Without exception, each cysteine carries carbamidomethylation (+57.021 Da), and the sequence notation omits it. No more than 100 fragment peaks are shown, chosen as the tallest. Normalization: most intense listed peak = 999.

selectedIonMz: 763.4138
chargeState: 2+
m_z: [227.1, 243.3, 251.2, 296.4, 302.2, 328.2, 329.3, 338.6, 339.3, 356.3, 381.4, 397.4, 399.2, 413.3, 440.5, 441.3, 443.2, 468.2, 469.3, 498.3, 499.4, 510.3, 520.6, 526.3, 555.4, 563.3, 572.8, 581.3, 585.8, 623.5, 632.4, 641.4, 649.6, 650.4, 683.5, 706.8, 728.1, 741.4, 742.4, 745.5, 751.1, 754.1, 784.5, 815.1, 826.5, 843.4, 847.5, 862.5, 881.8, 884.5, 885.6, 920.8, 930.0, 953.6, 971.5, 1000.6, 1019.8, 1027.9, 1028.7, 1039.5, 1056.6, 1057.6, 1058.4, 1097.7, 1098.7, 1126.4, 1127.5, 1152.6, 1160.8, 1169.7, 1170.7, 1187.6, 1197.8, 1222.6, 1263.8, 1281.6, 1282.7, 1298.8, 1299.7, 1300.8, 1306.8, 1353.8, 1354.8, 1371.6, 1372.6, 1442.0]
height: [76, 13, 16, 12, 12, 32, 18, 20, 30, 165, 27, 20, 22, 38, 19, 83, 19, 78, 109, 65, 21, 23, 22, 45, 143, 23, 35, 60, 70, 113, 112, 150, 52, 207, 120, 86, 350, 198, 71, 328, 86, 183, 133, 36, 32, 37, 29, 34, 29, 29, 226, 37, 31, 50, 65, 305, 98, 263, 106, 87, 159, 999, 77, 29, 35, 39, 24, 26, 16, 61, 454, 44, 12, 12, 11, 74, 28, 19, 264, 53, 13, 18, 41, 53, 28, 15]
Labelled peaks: b2 227.1, a3 328.2, y3 339.3, b3 356.3, a4 441.3, b4 469.3, a5 498.3, b5 526.3, y5 555.4, b6-18 623.5, b6 641.4, y12^2+ 650.4, y6 683.5, y13^2+ 706.8, y7 784.5, b8 843.4, y8 885.6, b9-18 953.6, b9 971.5, y9 1000.6, y10-18 1039.5, y10 1057.6, y10 13C 1058.4, b11-18 1169.7, y11 1170.7, b11 1187.6, y12-18 1281.6, y12 1299.7, b13-17 1354.8
Likeliest peptide: LLEIGDTTQSELAK[Label:13C(6)15N(2)] (99%)
Modifications: a heavy SILAC label on K14
Elemental formula: C59[13C]6H112N14[15N]2O25
Theoretical neutral mass: 1524.8127 Da
Backbone bonds with an ion: 10 of 13
Protein match: Chromosome partioning ParB family protein (NWMN_2609, A0A0H3KJC5)
Position in protein: 137-150
Protein's organism: Staphylococcus aureus
Observed mass: 1524.813 Da
Residues the ladder does not order: S10-E11, L12-K14

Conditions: The analysed material came from Staphylococcus aureus subsp. aureus str. Newman. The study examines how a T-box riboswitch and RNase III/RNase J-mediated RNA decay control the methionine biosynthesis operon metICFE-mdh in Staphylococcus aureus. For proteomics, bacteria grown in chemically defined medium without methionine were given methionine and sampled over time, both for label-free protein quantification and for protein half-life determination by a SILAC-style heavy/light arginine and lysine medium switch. Conditions of this sample: strain: Newman; material: cells; medium: chemically defined medium without methionine; treatment: methionine addition after methionine deprivation; dose: 10 mM methionine. Digestion was done with trypsin. Low-resolution MS/MS; allow 0.5 m/z on fragment masses.